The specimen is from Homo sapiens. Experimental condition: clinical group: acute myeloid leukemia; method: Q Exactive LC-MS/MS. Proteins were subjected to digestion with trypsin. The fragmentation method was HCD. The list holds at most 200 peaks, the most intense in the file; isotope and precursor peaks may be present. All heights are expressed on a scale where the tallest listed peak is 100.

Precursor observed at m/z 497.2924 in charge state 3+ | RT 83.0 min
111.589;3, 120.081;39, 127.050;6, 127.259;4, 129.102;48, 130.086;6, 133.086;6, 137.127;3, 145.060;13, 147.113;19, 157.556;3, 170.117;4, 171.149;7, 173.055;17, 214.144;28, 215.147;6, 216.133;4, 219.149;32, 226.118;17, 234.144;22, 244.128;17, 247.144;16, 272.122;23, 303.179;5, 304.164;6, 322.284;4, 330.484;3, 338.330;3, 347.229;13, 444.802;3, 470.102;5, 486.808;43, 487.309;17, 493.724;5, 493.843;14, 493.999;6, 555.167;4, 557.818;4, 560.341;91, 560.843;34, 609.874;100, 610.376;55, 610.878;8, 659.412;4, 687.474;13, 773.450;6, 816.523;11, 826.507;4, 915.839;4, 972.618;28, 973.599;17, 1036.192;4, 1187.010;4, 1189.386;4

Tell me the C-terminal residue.
The residue is lysine (K).

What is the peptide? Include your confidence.
#1 DGVVFGVEKLVLSK - 0.99

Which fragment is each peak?
120.081	imm(F)
129.102	y_1-H2O
130.086	y_1-NH3
145.060	a_2
147.113	y_1
173.055	b_2
216.133	y_2-H2O
219.149	int. VF-CO
234.144	y_2
244.128	a_3
247.144	int. VF
272.122	b_3
304.164	int. VFG
347.229	y_3
486.808	y_9(2+)
487.309	y_9(2+)+i
560.341	y_10(2+)
560.843	y_10(2+)+i
609.874	y_11(2+)
610.376	y_11(2+)+i
610.878	y_11(2+)+2i
659.412	y_12(2+)
687.474	y_6
816.523	y_7
972.618	y_9

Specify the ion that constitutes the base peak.
At m/z 609.874: y_11(2+), corresponding to the last 11 residues (VFGVEKLVLSK), charge 2+.